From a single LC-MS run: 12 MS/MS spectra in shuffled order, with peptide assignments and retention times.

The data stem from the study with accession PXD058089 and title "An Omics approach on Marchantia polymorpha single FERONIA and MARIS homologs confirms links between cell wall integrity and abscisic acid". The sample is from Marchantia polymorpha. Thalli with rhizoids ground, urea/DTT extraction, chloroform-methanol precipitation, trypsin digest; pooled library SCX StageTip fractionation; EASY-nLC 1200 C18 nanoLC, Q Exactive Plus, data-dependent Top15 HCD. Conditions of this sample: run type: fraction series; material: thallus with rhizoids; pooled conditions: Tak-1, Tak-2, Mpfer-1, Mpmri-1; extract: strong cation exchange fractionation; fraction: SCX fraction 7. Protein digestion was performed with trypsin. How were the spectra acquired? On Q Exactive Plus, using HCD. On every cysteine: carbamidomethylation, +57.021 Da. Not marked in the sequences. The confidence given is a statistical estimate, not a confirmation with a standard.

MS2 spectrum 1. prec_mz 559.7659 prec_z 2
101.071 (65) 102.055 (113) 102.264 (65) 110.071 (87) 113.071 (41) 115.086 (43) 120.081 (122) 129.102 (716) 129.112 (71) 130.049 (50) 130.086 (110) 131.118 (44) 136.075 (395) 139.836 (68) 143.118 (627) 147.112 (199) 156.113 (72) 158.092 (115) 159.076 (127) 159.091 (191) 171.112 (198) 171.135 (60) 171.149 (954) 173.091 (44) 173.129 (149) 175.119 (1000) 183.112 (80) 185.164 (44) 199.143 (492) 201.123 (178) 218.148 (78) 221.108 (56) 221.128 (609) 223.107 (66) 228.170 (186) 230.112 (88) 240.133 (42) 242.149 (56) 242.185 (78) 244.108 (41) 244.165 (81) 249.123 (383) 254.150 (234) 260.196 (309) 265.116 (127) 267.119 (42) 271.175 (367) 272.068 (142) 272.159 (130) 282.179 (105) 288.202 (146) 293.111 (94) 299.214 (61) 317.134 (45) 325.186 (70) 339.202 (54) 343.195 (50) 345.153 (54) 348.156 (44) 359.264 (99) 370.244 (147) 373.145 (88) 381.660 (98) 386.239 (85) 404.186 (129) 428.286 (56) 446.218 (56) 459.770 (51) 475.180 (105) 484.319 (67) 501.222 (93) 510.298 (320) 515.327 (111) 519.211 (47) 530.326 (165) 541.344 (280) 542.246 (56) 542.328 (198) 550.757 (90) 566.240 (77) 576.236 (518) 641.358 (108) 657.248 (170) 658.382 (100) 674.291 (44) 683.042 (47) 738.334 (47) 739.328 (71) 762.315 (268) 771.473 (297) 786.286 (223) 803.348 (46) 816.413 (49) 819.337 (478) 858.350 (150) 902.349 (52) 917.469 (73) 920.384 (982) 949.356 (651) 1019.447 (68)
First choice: VVTGWGDNDR (confidence 99%)
Matched peaks: y1 (175.119) | y3 (404.186) | y4 (519.211) | y5 (576.236) | y6 (762.315) | y6++ (381.660) | y7 (819.337) | y8 (920.384) | y9 (1019.447) | b2 (199.143) | y1-NH3 (158.092) | y6-NH3++ (373.145) | y9-H2O++ (501.222) | b3-H2O (282.179) | b4-H2O (339.202) | a2 (171.149) | parent-H2O++ (550.757) | internal-TGW (345.153) | imm(R) (129.112) | imm(W) (159.091)
Elution time: 37.3 minutes

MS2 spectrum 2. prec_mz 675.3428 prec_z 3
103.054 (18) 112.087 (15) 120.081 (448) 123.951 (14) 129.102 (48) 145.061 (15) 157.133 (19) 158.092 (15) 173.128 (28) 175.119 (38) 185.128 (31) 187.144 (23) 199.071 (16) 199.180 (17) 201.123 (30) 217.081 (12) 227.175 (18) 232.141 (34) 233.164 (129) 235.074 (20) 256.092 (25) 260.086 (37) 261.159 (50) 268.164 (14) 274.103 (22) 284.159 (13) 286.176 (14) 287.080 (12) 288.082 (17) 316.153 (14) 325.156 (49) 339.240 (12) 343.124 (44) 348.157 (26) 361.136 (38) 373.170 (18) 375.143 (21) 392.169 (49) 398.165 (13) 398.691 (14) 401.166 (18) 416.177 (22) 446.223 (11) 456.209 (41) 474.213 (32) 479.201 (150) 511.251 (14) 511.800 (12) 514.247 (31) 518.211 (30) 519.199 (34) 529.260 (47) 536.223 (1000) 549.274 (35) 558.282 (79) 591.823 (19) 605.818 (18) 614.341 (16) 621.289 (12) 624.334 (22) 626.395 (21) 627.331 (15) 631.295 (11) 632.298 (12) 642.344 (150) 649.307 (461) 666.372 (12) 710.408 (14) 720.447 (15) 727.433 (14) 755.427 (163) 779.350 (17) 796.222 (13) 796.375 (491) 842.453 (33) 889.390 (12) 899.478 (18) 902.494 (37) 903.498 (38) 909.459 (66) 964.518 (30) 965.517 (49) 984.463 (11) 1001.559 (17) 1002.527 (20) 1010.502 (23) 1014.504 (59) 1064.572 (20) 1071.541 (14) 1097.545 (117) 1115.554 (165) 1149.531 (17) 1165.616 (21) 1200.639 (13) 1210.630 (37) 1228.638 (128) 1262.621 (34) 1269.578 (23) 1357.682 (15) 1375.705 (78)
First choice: KDGDLLISGDTLFIGSCGR (confidence 99%)
Matched peaks: y1 (175.119) | y2 (232.141) | y3 (392.169) | y4 (479.201) | y5 (536.223) | y6 (649.307) | y6++ (325.156) | y7 (796.375) | y7++ (398.691) | y8 (909.459) | y9 (1010.502) | y12 (1269.578) | b4 (416.177) | b5 (529.260) | b6 (642.344) | b7 (755.427) | b8 (842.453) | b9 (899.478) | b10 (1014.504) | b11 (1115.554) | b11++ (558.282) | b12 (1228.638) | b13 (1375.705) | y1-NH3 (158.092) | y3-NH3 (375.143) | y5-H2O (518.211) | y5-NH3 (519.199) | y6-H2O (631.295) | y6-H2O++ (316.153) | y7-NH3 (779.350) | y8-H2O++ (446.223) | b4-H2O (398.165) | b5-H2O (511.251) | b6-H2O (624.334) | b11-H2O (1097.545) | b11-H2O++ (549.274) | b12-H2O (1210.630) | b12-H2O++ (605.818) | b13-H2O (1357.682) | a7 (727.433) | a12 (1200.639) | internal-SG (145.061) | internal-IS-CO (173.128) | internal-DT-H2O (199.071) | internal-LL-CO (199.180) | internal-IS (201.123) | internal-DT (217.081) | internal-LL (227.175) | internal-LF-CO (233.164) | internal-GDT-H2O (256.092) | internal-SGD (260.086) | internal-LF (261.159) | internal-GDT (274.103) | internal-DGD (288.082) | internal-SGDT (361.136) | internal-ISGD (373.170) | internal-DGDL (401.166) | imm(R-NH3) (112.087) | imm(F) (120.081)
Elution time: 84.3 minutes

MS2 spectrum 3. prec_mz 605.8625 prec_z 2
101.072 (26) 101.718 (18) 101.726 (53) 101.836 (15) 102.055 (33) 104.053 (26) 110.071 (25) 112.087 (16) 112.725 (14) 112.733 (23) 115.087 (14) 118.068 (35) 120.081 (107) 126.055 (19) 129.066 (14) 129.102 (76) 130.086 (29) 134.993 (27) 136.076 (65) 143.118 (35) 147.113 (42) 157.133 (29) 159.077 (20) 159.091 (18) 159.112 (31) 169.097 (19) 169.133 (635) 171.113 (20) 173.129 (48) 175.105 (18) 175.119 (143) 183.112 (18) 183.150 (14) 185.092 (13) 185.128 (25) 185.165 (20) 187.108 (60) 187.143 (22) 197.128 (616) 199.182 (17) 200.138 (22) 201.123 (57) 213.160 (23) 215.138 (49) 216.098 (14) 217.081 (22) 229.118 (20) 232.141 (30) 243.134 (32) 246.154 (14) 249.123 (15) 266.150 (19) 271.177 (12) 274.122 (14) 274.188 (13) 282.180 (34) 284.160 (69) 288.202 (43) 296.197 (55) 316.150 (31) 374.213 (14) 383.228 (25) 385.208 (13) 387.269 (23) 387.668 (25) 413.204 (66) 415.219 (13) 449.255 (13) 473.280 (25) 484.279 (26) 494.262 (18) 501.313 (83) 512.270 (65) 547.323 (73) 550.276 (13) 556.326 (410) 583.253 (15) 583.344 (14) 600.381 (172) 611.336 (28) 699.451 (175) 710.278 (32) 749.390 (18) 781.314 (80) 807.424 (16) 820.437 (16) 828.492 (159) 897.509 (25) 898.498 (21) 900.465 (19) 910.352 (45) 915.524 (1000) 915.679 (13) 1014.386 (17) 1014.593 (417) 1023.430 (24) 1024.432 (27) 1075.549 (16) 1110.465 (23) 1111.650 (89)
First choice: VPVSEVVNVIR (confidence 99%)
Matched peaks: y1 (175.119) | y2 (288.202) | y3 (387.269) | y4 (501.313) | y5 (600.381) | y6 (699.451) | y7 (828.492) | y8 (915.524) | y9 (1014.593) | y10 (1111.650) | y10++ (556.326) | b2 (197.128) | b3 (296.197) | b4 (383.228) | b5 (512.270) | b6 (611.336) | y2-NH3 (271.177) | y8-H2O (897.509) | y8-NH3 (898.498) | y10-H2O++ (547.323) | b5-H2O (494.262) | b8-NH3 (807.424) | a2 (169.133) | a5 (484.279) | a6 (583.344) | internal-VS-CO (159.112) | internal-VS-H2O (169.097) | internal-VI-CO (185.165) | internal-VS (187.108) | internal-EV-CO (201.123) | internal-VI (213.160) | internal-SE (217.081) | internal-EV (229.118) | internal-PVS-H2O (266.150) | internal-PVS (284.160) | internal-VSE (316.150) | internal-PVSE (413.204) | internal-VSEV (415.219) | imm(E) (102.055) | imm(R-NH3) (112.087)
Elution time: 75.6 minutes

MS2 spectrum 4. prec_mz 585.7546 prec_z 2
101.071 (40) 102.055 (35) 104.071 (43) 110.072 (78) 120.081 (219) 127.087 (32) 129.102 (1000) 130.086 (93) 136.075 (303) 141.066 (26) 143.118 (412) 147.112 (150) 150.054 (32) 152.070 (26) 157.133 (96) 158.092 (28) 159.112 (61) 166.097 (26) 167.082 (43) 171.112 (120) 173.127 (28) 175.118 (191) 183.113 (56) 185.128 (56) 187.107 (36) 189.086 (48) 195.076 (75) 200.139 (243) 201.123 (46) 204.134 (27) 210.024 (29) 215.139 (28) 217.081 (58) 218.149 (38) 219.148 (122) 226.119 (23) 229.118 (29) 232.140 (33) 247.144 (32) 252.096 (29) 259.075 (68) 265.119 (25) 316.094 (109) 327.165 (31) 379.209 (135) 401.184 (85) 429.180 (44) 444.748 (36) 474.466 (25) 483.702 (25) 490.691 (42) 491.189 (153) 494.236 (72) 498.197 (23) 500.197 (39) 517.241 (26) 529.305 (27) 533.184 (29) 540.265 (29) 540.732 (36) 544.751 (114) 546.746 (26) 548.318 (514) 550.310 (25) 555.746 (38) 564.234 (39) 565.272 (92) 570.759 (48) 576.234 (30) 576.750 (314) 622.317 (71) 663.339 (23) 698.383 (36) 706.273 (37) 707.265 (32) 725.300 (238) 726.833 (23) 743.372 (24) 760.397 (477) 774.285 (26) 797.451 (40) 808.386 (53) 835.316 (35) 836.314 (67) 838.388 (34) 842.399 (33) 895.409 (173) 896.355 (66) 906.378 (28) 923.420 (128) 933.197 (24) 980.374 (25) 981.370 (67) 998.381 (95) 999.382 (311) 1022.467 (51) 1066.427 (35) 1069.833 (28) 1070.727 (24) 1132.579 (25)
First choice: QM[Oxidation]GICADFGR (confidence 99%)
Matched peaks: y1 (175.118) | y2 (232.140) | y3 (379.209) | y4 (494.236) | y5 (565.272) | y6 (725.300) | y7 (838.388) | y8 (895.409) | y1-NH3 (158.092) | b2-NH3 (259.075) | b3-NH3 (316.094) | b4-NH3 (429.180) | b7-H2O (774.285) | a1 (101.071) | parent-H2O++ (576.750) | imm(F) (120.081)
Elution time: 48.9 minutes

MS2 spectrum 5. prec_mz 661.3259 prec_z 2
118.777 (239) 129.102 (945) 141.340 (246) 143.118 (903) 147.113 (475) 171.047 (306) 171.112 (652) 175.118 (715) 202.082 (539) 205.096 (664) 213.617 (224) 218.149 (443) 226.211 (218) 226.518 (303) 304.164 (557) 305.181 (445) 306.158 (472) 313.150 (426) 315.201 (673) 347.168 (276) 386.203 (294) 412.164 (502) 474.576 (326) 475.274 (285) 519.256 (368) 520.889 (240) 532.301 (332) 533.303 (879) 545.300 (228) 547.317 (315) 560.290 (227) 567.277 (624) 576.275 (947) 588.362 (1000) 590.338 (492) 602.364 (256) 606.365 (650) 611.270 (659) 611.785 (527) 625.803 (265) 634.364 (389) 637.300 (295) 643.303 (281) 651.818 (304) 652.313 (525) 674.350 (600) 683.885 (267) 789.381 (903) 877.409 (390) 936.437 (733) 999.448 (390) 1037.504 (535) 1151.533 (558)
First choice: AVNTFDAQKGDR (confidence 99%)
Matched peaks: y1 (175.118) | y3 (347.168) | y6 (674.350) | y7 (789.381) | y8 (936.437) | y9 (1037.504) | y9++ (519.256) | y10 (1151.533) | y10++ (576.275) | y11++ (625.803) | b2 (171.112) | b4 (386.203) | y10-H2O++ (567.277) | a2 (143.118) | parent-H2O++ (652.313)
Elution time: 21.9 minutes

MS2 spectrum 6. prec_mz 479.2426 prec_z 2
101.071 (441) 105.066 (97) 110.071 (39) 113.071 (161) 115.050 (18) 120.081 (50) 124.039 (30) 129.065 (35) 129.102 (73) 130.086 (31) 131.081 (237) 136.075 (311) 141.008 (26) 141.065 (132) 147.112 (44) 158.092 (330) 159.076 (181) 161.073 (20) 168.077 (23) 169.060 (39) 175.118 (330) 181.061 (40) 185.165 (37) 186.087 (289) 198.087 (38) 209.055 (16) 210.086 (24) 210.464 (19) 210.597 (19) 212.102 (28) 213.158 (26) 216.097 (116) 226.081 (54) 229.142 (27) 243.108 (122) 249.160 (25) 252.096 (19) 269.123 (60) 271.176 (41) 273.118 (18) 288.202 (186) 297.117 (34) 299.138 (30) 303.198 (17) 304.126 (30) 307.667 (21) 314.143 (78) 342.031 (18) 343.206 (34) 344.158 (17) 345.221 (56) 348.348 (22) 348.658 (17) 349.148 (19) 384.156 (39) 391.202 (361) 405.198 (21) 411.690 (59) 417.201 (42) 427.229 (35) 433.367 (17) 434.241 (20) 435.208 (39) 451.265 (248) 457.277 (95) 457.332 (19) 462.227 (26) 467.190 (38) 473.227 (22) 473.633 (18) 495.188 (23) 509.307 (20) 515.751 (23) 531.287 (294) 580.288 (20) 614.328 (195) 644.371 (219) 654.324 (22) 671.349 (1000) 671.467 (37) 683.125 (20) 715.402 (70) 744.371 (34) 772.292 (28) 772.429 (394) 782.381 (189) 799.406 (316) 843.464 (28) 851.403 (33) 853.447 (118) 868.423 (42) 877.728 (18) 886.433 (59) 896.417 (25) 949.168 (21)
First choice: ASQGYYIR (confidence 99%)
Matched peaks: y1 (175.118) | y2 (288.202) | y3 (451.265) | y4 (614.328) | y4++ (307.667) | y5 (671.349) | y6 (799.406) | y7 (886.433) | b2 (159.076) | b4 (344.158) | y1-NH3 (158.092) | y2-NH3 (271.176) | y3-NH3 (434.241) | y5-NH3 (654.324) | y6-NH3 (782.381) | y7-H2O (868.423) | y7-NH3++ (435.208) | b2-H2O (141.065) | b3-H2O (269.123) | a2 (131.081) | internal-SQ-H2O (198.087) | internal-SQ (216.097) | internal-SQG (273.118) | internal-QGY (349.148) | internal-GYY (384.156) | imm(Q) (101.071) | imm(Y) (136.075)
Likely interfering peptide: NAGAIGEGIR, 2+, precursor 479.26. Ions: b2 (186.087) | b3 (243.108) | b4 (314.143) | y3 (345.221) | b5 (427.229) | y5 (531.287) | y6 (644.371) | y8 (772.429) | y9 (843.464)
Elution time: 32.5 minutes

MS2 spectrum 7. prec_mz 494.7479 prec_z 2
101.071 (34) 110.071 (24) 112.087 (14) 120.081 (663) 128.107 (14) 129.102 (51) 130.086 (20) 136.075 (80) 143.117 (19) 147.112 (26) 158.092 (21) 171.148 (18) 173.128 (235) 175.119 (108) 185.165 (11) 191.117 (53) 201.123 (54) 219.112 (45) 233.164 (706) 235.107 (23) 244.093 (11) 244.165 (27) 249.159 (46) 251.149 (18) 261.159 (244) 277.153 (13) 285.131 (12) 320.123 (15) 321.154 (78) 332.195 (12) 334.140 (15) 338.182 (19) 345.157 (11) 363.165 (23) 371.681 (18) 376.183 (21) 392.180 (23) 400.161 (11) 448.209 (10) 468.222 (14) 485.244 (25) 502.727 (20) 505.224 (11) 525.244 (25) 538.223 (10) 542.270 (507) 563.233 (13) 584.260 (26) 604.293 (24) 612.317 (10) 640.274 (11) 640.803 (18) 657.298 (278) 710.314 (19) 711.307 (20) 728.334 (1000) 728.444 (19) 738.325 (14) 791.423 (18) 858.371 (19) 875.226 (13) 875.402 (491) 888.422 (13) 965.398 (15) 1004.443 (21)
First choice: IFADGFYR (confidence 99%)
Matched peaks: y1 (175.119) | y2 (338.182) | y4 (542.270) | y5 (657.298) | y6 (728.334) | y7 (875.402) | b2 (261.159) | b3 (332.195) | y1-NH3 (158.092) | y2-NH3 (321.154) | y3-NH3 (468.222) | y4-NH3 (525.244) | y5-NH3 (640.274) | y6-NH3 (711.307) | y7-NH3 (858.371) | a2 (233.164) | internal-FA-CO (191.117) | internal-FA (219.112) | internal-ADG (244.093) | internal-DGF (320.123) | internal-FAD (334.140) | imm(R-NH3) (112.087) | imm(F) (120.081) | imm(Y) (136.075)
Elution time: 67.8 minutes

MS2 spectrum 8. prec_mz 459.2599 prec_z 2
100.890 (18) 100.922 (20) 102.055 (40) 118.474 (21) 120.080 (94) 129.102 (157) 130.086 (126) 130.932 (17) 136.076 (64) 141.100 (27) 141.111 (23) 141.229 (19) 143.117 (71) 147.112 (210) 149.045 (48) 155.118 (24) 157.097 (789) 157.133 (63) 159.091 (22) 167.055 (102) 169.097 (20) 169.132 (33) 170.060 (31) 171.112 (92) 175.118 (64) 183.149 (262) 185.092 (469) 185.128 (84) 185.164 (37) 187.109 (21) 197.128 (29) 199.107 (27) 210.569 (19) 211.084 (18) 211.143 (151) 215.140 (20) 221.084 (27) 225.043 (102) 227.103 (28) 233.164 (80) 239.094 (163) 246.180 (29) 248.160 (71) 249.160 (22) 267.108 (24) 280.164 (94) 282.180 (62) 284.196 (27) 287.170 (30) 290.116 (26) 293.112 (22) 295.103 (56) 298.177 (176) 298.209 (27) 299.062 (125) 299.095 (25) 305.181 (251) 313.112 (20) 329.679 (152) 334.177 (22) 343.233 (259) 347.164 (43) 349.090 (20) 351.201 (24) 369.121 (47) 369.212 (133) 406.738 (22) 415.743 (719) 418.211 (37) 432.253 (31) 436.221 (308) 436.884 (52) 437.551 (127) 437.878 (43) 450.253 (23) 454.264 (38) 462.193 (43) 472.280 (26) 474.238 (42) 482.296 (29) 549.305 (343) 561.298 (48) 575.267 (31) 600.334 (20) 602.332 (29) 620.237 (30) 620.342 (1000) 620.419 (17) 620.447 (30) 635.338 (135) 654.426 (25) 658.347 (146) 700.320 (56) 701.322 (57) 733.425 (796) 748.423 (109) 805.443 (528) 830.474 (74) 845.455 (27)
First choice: SPLAIMGTK (confidence 99%)
Matched peaks: y1 (147.112) | y2 (248.160) | y3 (305.181) | y4 (436.221) | y5 (549.305) | y6 (620.342) | y7 (733.425) | y8 (830.474) | y8++ (415.743) | b2 (185.092) | b3 (298.177) | b4 (369.212) | b5 (482.296) | y1-H2O (129.102) | y1-NH3 (130.086) | y3-H2O (287.170) | y4-H2O (418.211) | y6-H2O (602.332) | y8-H2O++ (406.738) | b3-H2O (280.164) | b4-H2O (351.201) | a2 (157.097) | parent-H2O++ (450.253) | internal-LA-CO (157.133) | internal-PL-CO (183.149) | internal-LA (185.128) | internal-PL (211.143) | internal-PLA (282.180) | internal-MGT (290.116)
Likely interfering peptide: IGLYEPVK, 2+, precursor 459.77. Ions: b2 (171.112) | y2 (246.180) | b3 (284.196) | y3 (343.233) | y5 (635.338) | y6 (748.423) | y7 (805.443)
Elution time: 55.9 minutes

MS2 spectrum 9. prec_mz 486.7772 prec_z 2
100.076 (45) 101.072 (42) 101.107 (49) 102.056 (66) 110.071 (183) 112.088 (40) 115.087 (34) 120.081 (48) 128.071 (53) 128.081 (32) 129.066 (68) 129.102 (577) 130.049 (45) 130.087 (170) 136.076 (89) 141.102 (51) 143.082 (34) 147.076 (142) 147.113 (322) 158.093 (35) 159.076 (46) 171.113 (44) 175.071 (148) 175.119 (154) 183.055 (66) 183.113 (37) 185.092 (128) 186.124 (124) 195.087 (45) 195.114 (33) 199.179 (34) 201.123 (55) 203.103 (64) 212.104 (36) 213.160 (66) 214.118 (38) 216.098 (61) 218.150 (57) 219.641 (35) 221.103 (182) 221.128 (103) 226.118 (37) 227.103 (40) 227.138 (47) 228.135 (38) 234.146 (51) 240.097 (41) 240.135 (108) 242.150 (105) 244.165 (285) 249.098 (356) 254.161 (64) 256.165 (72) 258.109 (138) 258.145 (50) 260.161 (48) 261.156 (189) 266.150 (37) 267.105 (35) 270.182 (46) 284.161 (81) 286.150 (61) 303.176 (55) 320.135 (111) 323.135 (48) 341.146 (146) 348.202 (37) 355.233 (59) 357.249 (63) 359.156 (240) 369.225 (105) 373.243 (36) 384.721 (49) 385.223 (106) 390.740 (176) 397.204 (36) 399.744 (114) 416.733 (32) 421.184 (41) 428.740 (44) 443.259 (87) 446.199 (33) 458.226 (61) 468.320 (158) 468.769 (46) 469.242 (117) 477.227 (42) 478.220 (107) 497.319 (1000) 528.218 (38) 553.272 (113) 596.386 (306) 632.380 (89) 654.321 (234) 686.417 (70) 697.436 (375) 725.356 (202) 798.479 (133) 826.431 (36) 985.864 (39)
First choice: SSTTVPRPK (confidence 99%)
Matched peaks: y1 (147.113) | y2 (244.165) | y4 (497.319) | y5 (596.386) | y6 (697.436) | y7 (798.479) | y7++ (399.744) | y8++ (443.259) | b2 (175.071) | b8 (826.431) | y1-H2O (129.102) | y1-NH3 (130.087) | y2-NH3 (227.138) | y7-H2O++ (390.740) | b3-H2O (258.109) | b4-H2O (359.156) | b5-H2O (458.226) | a2 (147.076) | imm(K) (101.107) | imm(R-NH3) (112.088)
Elution time: 12.9 minutes

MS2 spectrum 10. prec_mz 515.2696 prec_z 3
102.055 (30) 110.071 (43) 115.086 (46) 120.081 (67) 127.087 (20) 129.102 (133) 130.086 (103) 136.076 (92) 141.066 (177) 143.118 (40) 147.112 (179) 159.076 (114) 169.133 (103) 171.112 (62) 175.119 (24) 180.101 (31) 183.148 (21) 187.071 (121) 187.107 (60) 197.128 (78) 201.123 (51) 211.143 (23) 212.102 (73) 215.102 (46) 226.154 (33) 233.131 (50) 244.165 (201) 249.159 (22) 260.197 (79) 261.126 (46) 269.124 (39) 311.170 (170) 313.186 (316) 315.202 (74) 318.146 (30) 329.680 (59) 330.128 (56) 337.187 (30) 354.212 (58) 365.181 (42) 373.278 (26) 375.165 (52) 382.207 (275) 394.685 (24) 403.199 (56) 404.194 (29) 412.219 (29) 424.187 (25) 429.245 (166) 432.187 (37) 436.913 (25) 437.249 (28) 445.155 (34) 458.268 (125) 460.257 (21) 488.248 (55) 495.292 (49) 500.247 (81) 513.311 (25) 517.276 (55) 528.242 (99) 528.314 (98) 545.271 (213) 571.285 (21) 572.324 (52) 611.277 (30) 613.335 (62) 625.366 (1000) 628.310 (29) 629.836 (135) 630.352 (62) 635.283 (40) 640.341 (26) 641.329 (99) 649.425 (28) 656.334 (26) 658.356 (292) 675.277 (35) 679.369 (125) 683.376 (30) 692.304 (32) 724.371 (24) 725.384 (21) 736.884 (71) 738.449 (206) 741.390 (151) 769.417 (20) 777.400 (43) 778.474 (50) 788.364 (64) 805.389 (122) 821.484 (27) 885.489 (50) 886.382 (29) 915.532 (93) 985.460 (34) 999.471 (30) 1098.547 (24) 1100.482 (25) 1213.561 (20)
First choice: ADVDDIHEYLLLK (confidence 99%)
Matched peaks: y1 (147.112) | y2 (260.197) | y3 (373.278) | y5 (649.425) | y6 (778.474) | y7 (915.532) | y7++ (458.268) | y9++ (572.324) | y10++ (629.836) | y11++ (679.369) | y12++ (736.884) | b2 (187.071) | y1-H2O (129.102) | y1-NH3 (130.086) | a2 (159.076) | imm(E) (102.055) | imm(H) (110.071) | imm(Y) (136.076)
Likely interfering peptide: LGPNYLM[Oxidation]LPVNAPK, 3+, precursor 514.95. Ions: b2 (171.112) | y2 (244.165) | y3 (315.202) | b4 (382.207) | y4 (429.245) | y5 (528.314) | b5 (545.271) | y6 (625.366) | b6 (658.356) | y7 (738.449) | b7 (805.389) | y8 (885.489)
Elution time: 81.4 minutes

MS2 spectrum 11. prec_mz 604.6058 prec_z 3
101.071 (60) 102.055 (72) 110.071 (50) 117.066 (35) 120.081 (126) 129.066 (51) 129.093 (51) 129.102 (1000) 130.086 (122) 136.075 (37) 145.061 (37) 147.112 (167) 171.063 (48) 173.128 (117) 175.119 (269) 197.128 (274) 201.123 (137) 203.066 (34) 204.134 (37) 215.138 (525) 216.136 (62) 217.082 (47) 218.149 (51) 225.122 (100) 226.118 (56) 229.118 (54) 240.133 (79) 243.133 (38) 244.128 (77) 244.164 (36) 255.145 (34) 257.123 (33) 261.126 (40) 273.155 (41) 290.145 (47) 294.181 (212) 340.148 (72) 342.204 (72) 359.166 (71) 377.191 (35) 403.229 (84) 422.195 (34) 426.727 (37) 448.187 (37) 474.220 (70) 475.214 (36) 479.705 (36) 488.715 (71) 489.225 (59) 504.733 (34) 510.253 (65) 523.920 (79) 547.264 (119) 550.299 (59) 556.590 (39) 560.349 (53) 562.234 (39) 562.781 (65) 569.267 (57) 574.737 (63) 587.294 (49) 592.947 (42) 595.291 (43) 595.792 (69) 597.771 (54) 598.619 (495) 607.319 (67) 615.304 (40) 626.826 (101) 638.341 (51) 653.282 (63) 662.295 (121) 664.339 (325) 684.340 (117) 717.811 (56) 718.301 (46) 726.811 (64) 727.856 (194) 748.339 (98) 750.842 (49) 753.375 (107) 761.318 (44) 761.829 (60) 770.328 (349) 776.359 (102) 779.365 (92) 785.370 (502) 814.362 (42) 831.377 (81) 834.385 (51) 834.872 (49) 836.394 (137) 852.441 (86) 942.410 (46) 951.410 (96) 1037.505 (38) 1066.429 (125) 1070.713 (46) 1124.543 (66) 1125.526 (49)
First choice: GSKSEEKDDGDGGFLDR (confidence 99%)
Matched peaks: y1 (175.119) | y2 (290.145) | y3 (403.229) | y4 (550.299) | y5 (607.319) | y6 (664.339) | y7 (779.365) | y8 (836.394) | y9 (951.410) | y10 (1066.429) | y11++ (597.771) | y12++ (662.295) | y13++ (726.811) | y14++ (770.328) | y15++ (834.385) | y15+++ (556.590) | b2 (145.061) | b3 (273.155) | b5 (489.225) | b9++ (488.715) | b11++ (574.737) | b15++ (761.829) | y12-H2O++ (653.282) | y13-H2O++ (717.811) | y13-NH3++ (718.301) | y14-H2O++ (761.318) | b3-H2O (255.145) | b8-H2O++ (422.195) | b9-H2O++ (479.705) | a2 (117.066) | internal-KSEE (474.220) | imm(E) (102.055) | imm(F) (120.081)
Elution time: 29.2 minutes

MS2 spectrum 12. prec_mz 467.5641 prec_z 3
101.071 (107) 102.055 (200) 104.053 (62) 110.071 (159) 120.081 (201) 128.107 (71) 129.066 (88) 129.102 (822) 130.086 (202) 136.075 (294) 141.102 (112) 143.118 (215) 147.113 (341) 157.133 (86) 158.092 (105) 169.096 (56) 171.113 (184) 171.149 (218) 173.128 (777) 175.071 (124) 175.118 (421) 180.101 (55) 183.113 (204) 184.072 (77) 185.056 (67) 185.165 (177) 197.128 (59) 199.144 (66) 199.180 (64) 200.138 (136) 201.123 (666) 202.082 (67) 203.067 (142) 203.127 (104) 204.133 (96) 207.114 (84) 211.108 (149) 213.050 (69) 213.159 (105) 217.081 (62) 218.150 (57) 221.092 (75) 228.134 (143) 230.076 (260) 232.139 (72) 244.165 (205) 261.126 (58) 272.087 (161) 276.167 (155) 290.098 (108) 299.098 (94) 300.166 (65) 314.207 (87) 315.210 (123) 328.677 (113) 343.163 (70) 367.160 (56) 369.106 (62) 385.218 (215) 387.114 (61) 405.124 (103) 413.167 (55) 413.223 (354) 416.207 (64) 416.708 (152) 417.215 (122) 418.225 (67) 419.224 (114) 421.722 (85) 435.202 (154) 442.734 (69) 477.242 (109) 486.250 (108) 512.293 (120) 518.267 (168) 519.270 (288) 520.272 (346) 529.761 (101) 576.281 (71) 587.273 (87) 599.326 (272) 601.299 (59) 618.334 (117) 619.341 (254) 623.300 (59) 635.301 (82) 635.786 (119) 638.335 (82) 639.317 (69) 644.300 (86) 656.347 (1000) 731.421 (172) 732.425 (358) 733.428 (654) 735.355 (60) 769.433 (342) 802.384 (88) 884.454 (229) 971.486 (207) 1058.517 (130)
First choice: INDSSDLGSVHTR (confidence 99%)
Matched peaks: y1 (175.118) | y2 (276.167) | y3 (413.223) | y3++ (207.114) | y4 (512.293) | y5 (599.326) | y5++ (300.166) | y6 (656.347) | y6++ (328.677) | y7 (769.433) | y7++ (385.218) | y8 (884.454) | y8++ (442.734) | y9 (971.486) | y9++ (486.250) | y10 (1058.517) | y10++ (529.761) | y11++ (587.273) | y12++ (644.300) | b2 (228.134) | b3 (343.163) | y1-NH3 (158.092) | y6-H2O (638.335) | y6-NH3 (639.317) | y9-H2O++ (477.242) | y12-H2O++ (635.301) | y12-NH3++ (635.786) | b2-NH3 (211.108) | b4-NH3 (413.167) | a2 (200.138) | internal-DSS-H2O (272.087) | internal-DSS (290.098) | internal-DSSD (405.124) | imm(H) (110.071)
Elution time: 30.7 minutes